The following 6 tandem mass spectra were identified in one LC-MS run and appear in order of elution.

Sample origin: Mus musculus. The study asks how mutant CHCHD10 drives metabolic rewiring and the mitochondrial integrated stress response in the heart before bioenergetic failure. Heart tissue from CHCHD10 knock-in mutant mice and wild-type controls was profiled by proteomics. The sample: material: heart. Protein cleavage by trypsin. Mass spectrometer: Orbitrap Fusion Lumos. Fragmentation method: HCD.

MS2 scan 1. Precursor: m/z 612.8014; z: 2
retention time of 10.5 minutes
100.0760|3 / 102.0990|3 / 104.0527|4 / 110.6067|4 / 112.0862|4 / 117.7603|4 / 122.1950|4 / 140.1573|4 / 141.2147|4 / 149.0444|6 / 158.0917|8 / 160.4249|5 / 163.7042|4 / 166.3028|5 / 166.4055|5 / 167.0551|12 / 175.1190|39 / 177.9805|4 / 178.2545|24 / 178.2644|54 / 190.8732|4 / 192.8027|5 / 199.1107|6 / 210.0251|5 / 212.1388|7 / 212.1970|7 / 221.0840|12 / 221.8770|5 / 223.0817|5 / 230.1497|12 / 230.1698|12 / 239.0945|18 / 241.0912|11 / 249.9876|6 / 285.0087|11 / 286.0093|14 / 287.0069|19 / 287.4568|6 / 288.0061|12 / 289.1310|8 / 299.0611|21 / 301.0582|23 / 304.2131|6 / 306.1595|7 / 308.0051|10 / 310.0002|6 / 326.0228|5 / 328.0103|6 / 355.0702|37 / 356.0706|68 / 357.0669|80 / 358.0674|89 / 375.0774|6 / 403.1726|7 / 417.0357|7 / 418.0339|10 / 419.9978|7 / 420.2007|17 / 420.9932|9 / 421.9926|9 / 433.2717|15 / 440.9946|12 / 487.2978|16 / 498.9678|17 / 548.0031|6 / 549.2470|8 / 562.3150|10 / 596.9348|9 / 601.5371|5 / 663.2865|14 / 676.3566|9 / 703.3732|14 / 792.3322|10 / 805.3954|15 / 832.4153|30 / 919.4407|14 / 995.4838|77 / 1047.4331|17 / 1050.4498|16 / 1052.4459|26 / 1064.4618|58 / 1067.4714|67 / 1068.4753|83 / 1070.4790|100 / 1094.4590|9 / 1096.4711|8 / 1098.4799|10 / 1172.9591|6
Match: [+304.2071]-QENENMR (probable, 90%)
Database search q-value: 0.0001
Fragment annotation: [(175.1190, "y1 +R"), (306.1595, "y2 +M"), (420.2007, "y3 +N"), (549.2470, "y4 +E"), (663.2865, "y5 +N"), (792.3322, "y6 +E"), (433.2717, "b1 +[+304.2071]-Q"), (562.3150, "b2 +E"), (676.3566, "b3 +N"), (805.3954, "b4 +E"), (919.4407, "b5 +N"), (158.0917, "y1-NH3"), (289.1310, "y2-NH3"), (403.1726, "y3-NH3"), (104.0527, "M immonium"), (112.0862, "R-NH3 immonium")]

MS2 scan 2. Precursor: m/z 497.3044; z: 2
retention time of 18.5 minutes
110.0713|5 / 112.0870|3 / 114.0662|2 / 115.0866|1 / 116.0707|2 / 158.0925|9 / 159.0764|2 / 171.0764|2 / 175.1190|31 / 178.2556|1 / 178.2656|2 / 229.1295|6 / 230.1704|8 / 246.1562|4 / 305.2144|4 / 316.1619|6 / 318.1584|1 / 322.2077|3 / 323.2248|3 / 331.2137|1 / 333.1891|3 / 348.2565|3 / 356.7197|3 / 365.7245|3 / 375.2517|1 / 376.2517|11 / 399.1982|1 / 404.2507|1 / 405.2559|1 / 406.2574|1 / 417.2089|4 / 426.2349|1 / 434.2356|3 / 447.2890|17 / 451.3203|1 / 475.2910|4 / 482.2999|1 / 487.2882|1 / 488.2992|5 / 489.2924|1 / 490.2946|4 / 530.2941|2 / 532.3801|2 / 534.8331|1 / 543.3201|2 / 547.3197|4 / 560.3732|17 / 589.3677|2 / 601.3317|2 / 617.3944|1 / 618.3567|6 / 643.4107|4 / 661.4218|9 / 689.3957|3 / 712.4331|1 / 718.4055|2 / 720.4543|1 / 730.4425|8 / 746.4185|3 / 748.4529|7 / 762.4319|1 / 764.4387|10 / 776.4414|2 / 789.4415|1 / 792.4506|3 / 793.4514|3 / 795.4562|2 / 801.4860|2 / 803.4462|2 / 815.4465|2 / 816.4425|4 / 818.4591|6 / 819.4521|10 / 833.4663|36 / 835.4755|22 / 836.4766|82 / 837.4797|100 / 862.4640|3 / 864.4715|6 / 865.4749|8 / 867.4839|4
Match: [+304.2071]-AALTSAR (confident, 99%)
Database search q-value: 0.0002
Fragment annotation: [(175.1190, "y1 +R"), (246.1562, "y2 +A"), (333.1891, "y3 +S"), (434.2356, "y4 +T"), (547.3197, "y5 +L"), (618.3567, "y6 +A"), (376.2517, "b1 +[+304.2071]-A"), (447.2890, "b2 +A"), (560.3732, "b3 +L"), (661.4218, "b4 +T"), (748.4529, "b5 +S"), (158.0925, "y1-NH3"), (229.1295, "y2-NH3"), (316.1619, "y3-NH3"), (417.2089, "y4-NH3"), (530.2941, "y5-NH3"), (601.3317, "y6-NH3"), (643.4107, "b4-H2O"), (730.4425, "b5-H2O"), (801.4860, "b6-H2O"), (348.2565, "a1"), (532.3801, "a3"), (720.4543, "a5"), (488.2992, "precursor-H2O 2+"), (112.0870, "R-NH3 immonium"), (305.2144, "intact tag")]

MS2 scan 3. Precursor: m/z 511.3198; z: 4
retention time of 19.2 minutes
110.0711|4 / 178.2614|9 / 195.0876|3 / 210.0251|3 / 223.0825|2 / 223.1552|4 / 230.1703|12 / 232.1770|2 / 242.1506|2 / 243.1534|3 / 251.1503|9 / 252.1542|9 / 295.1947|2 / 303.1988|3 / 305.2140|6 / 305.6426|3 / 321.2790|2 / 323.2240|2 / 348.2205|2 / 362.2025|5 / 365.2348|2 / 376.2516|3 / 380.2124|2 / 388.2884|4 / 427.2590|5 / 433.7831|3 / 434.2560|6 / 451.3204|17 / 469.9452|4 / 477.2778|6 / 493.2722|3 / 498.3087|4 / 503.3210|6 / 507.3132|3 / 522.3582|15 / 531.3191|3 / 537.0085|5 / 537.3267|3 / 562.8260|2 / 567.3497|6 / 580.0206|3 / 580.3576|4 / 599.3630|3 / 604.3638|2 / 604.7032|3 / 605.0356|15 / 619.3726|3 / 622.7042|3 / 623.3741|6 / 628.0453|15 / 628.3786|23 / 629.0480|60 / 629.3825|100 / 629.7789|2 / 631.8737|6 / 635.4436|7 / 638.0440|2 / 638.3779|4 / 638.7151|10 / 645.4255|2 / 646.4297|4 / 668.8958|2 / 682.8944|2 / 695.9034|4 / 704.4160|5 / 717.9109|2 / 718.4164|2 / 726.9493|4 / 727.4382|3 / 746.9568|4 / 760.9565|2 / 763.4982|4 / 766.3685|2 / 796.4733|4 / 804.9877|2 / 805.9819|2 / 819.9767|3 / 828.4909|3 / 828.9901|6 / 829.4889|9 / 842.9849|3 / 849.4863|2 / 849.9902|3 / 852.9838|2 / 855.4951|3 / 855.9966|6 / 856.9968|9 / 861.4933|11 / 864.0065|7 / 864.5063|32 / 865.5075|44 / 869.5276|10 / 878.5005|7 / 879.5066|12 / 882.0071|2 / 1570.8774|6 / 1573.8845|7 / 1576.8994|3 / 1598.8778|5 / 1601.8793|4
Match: [+304.2071]-EK[+304.2071]RQEQIAK[+304.2071] (probable, 90%)
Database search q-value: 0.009
Fragment annotation: [(451.3204, "y1 +K[+304.2071]"), (522.3582, "y2 +A"), (635.4436, "y3 +I"), (763.4982, "y4 +Q"), (537.0085, "y8 3+"), (434.2560, "b1 +[+304.2071]-E"), (433.7831, "b2 2+ +K[+304.2071]"), (427.2590, "b5 3+ +RQE"), (704.4160, "b6 2+ +Q"), (469.9452, "b6 3+"), (760.9565, "b7 2+ +I"), (796.4733, "b8 2+ +A"), (531.3191, "b8 3+"), (503.3210, "b3-NH3 2+"), (567.3497, "b4-NH3 2+"), (631.8737, "b5-NH3 2+"), (695.9034, "b6-NH3 2+"), (305.2140, "intact tag")]

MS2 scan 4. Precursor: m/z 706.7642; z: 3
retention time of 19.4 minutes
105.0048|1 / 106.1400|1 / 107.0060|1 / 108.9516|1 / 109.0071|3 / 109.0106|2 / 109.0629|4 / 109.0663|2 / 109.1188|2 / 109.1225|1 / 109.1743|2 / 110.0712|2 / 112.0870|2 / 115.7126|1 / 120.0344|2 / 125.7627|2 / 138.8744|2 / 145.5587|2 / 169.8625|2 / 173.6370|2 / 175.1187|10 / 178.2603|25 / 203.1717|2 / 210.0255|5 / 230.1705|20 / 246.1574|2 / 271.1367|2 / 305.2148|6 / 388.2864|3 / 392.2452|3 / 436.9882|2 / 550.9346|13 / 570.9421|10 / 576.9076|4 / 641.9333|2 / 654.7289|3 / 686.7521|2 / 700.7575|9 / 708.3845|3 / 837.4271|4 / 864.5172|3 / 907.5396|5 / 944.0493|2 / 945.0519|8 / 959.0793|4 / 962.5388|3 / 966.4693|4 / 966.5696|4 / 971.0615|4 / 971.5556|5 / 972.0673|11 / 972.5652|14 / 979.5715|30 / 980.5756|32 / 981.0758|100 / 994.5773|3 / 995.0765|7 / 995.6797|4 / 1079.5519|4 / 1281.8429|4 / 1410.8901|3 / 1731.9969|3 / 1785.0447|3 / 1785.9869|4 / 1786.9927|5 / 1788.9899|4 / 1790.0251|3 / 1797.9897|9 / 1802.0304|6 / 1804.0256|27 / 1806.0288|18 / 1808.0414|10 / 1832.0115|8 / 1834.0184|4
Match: [+304.2071]-SSTQEEIK[+304.2071]K[+304.2071]R (probable, 90%)
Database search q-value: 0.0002
Fragment annotation: [(175.1187, "y1 +R"), (576.9076, "y4 2+ +IK[+304.2071]K[+304.2071]"), (1281.8429, "y5 +E"), (1410.8901, "y6 +E"), (392.2452, "b1 +[+304.2071]-S"), (708.3845, "b4 +STQ"), (837.4271, "b5 +E"), (966.4693, "b6 +E"), (1079.5519, "b7 +I"), (700.7575, "precursor-H2O 3+"), (112.0870, "R-NH3 immonium"), (305.2148, "intact tag")]

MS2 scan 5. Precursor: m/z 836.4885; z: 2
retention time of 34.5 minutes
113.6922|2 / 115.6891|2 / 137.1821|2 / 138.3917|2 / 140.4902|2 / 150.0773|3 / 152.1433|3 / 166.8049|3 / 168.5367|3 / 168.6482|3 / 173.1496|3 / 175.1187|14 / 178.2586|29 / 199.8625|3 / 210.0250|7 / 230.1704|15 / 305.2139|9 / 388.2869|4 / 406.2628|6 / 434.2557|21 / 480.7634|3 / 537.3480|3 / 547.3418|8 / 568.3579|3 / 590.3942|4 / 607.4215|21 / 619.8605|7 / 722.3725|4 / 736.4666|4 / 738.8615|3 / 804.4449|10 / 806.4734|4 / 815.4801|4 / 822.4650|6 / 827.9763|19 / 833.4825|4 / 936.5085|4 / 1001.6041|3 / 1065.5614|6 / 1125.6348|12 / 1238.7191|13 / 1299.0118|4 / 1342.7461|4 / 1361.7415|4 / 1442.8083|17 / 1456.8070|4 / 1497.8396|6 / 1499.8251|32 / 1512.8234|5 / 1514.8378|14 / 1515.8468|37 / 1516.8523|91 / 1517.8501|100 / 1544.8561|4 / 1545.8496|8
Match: [+304.2071]-EIFQNEK[+304.2071]R (confident, 99%)
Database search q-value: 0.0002
Fragment annotation: [(175.1187, "y1 +R"), (607.4215, "y2 +K[+304.2071]"), (736.4666, "y3 +E"), (1125.6348, "y6 +FQN"), (1238.7191, "y7 +I"), (619.8605, "y7 2+"), (434.2557, "b1 +[+304.2071]-E"), (547.3418, "b2 +I"), (822.4650, "b4 +FQ"), (936.5085, "b5 +N"), (1065.5614, "b6 +E"), (1497.8396, "b7 +K[+304.2071]"), (590.3942, "y2-NH3"), (833.4825, "y4-NH3"), (804.4449, "b4-H2O"), (406.2628, "a1"), (827.9763, "precursor-NH3 2+"), (305.2139, "intact tag")]

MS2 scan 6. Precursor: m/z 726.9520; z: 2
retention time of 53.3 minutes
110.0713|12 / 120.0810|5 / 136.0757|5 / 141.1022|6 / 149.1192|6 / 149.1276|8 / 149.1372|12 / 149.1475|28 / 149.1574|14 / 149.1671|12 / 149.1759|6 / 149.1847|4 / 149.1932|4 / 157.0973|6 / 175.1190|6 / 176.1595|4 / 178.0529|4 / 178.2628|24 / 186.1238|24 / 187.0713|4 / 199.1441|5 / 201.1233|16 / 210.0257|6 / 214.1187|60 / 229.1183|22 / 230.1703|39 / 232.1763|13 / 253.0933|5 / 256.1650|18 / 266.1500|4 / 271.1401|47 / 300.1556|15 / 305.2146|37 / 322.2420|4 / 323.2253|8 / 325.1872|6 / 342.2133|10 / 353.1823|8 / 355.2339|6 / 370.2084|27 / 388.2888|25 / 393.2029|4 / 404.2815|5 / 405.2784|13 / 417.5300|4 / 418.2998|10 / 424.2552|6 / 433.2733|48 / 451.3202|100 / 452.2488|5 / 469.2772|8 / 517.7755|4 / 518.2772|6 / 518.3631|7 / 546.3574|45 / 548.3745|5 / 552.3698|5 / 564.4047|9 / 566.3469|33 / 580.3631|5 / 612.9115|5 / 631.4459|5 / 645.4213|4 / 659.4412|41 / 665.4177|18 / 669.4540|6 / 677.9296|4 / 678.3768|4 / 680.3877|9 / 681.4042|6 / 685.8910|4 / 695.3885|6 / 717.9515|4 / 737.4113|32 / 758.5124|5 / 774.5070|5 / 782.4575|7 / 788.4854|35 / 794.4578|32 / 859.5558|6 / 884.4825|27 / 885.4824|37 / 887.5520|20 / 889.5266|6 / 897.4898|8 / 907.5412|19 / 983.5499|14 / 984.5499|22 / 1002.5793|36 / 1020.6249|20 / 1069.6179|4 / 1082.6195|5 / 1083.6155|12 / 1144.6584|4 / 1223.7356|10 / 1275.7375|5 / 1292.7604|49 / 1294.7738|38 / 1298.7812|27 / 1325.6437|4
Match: [+304.2071]-QLIEVDK[+304.2071] (confident, 98%)
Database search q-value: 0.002
Fragment annotation: [(451.3202, "y1 +K[+304.2071]"), (566.3469, "y2 +D"), (665.4177, "y3 +V"), (794.4578, "y4 +E"), (907.5412, "y5 +I"), (1020.6249, "y6 +L"), (433.2733, "b1 +[+304.2071]-Q"), (546.3574, "b2 +L"), (659.4412, "b3 +I"), (788.4854, "b4 +E"), (887.5520, "b5 +V"), (1002.5793, "b6 +D"), (889.5266, "y5-H2O"), (405.2784, "a1"), (518.3631, "a2"), (631.4459, "a3"), (859.5558, "a5"), (717.9515, "precursor-H2O 2+"), (305.2146, "intact tag")]